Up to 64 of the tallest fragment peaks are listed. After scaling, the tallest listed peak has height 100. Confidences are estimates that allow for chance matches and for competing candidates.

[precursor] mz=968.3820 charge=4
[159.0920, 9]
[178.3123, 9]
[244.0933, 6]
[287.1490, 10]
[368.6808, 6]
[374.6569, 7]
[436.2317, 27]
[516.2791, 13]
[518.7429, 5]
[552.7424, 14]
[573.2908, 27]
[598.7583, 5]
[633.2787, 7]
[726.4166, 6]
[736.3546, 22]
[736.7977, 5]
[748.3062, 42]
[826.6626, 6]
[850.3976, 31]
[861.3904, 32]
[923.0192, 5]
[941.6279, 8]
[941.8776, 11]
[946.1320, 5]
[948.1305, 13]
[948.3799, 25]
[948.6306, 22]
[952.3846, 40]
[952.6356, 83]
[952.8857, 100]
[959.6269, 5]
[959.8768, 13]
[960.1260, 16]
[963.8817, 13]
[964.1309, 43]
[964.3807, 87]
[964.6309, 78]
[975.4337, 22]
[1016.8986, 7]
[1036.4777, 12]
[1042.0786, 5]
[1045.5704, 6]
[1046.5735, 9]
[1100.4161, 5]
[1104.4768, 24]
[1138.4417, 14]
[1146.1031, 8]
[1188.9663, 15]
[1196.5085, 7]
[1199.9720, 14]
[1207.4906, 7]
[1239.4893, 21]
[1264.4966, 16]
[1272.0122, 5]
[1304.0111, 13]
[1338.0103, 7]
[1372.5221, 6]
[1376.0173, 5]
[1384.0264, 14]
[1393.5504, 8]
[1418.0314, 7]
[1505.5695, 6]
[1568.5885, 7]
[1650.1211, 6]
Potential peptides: {"SRTC(+57.02)QDINEC(+57.02)ETTNEC(+57.02)REDEM(+15.99)C(+57.02)WNYHGGFR": 0.99}
Modified residues: carbamidomethylation on C4, carbamidomethylation on C10, carbamidomethylation on C16, oxidation on M21 and carbamidomethylation on C22 | Matched intensity: 82% | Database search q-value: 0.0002 | Protein match: EGF-containing fibulin-like extracellular matrix protein 1 (EFEMP1, Q12805) | Residues: 329-358 | Species: Homo sapiens
Peak annotations:
immonium W	159.0920
int(QD)	244.0933
y5^2	287.1490
y6^2	368.6808
b6^2	374.6569
y4	436.2317
y8^2	518.7429
b9^2	552.7424
y5	573.2908
y9^2	598.7583
b5	633.2787
y6	736.3546
y11^2	736.7977
b6	748.3062
y19^3	826.6626
y7	850.3976
b7	861.3904
y21^3	923.0192
prec-CH4SO^4	952.3846
prec-CH4SO^4 13C	952.6356
prec-CH4SO^4 13C2	952.8857
prec-H2O^4	963.8817
prec-NH3^4	964.1309
prec-NH3^4 13C	964.3807
prec-NH3^4 13C2	964.6309
b8	975.4337
y15^2	1016.8986
y8	1036.4777
b9	1104.4768
y17^2	1138.4417
y18^2	1188.9663
y9	1196.5085
b19^2	1199.9720
y19-CH4SO^2	1207.4906
y19^2	1239.4893
b10	1264.4966
y20-CH4SO^2	1272.0122
y20^2	1304.0111
b21^2	1338.0103
y21^2	1384.0264
b11	1393.5504
b22^2	1418.0314
y23^2	1505.5695

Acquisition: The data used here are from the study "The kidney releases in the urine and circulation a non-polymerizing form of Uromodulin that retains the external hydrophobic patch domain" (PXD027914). Sample: Homo sapiens. Recorded for this sample: method: Orbitrap Fusion Lumos, trypsin digest, EThcD. Peptides were produced with trypsin as the protease. Dissociation method: HCD.